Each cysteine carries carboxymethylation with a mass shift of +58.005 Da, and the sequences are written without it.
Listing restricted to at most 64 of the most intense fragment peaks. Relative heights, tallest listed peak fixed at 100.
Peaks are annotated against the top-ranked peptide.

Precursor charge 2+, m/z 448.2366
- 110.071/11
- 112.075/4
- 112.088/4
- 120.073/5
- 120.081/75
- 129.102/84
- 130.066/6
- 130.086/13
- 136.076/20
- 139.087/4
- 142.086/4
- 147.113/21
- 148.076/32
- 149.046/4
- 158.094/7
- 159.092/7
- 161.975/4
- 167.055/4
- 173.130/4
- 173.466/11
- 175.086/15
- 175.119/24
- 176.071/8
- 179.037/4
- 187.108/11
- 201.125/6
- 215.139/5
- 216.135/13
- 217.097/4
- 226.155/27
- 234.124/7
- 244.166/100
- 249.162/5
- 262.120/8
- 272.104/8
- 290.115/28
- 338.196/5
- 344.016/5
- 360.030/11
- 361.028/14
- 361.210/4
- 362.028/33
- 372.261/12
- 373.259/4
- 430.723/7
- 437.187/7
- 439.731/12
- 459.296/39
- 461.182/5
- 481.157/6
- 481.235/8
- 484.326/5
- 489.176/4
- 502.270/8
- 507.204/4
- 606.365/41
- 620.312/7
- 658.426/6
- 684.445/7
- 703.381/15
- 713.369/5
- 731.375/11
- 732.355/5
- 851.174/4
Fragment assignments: F immonium at 120.081, y1-H2O at 129.102, y1-NH3 at 130.086, y1 at 147.113, a1 at 148.076, b1 at 176.071, internal-SK at 216.135, y2-H2O at 226.155, y2 at 244.166, a2 at 262.120, b2-H2O at 272.104, b2 at 290.115, y3 at 372.261, b3 at 437.187, prec-NH3^2+ at 439.731, y4 at 459.296, y5 at 606.365, y6-NH3 at 703.381
Potential peptides:
1. [Formyl]-FNFSKPK (confidence 85%)
Molecular formula: C43H62N10O11; Explained intensity: 61%; Cleavages seen: 6 of 6; Observed mass: 894.459 Da; Order not shown by the fragments: none

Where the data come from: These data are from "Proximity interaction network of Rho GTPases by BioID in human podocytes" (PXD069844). Species of origin: Homo sapiens. Conditions of this sample: material: immortalized podocytes, streptavidin pulldown; treatment: BioID bait Cdc42; genotype: wild type. Enzyme: trypsin. Data acquired on Orbitrap Fusion.